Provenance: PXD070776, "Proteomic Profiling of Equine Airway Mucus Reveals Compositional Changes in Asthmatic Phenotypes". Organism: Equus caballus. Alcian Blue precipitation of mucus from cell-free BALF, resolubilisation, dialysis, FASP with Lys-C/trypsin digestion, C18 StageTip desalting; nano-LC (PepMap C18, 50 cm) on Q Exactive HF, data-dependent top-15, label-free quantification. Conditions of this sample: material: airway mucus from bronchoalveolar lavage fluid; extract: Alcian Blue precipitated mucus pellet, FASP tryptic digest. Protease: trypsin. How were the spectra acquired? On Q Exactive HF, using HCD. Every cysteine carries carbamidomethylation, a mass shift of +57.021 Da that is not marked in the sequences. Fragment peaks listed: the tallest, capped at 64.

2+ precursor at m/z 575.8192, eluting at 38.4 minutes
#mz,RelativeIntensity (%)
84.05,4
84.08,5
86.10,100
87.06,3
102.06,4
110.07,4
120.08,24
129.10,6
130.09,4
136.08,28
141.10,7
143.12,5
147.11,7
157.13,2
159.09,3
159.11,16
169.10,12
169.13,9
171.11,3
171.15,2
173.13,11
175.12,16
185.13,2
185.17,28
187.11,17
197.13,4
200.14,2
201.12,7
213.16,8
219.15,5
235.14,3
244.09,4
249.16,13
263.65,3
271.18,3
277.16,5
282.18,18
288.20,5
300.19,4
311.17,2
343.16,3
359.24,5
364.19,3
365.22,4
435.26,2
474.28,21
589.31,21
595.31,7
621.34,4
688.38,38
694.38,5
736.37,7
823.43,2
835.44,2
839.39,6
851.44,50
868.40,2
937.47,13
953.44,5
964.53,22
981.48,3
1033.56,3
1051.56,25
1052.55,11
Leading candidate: VSLYVDWIR [0.99]
Mods: none
Error: +4.9 ppm
Share of listed intensity explained: 65%
Bonds covered: 8 of 8
Protein: Proteinase 3 (PRTN3, A0A3Q2HN65)
Residues: 238-246
Precursor neutral mass: 1149.624 Da
Fragment annotation: y1 = 175.12, y2 = 288.20, y3 = 474.28, y4 = 589.31, y5 = 688.38, y6 = 851.44, y7 = 964.53, y8 = 1051.56, b2 = 187.11, b3 = 300.19, y2-NH3 = 271.18, b2-H2O = 169.10, b3-H2O = 282.18, a2 = 159.11, int(SL-CO) = 173.13, int(SL) = 201.12, int(LY-CO) = 249.16, int(LY) = 277.16, int(SLY) = 364.19, imm. L/I = 86.10, imm. Y = 136.08, imm. W = 159.09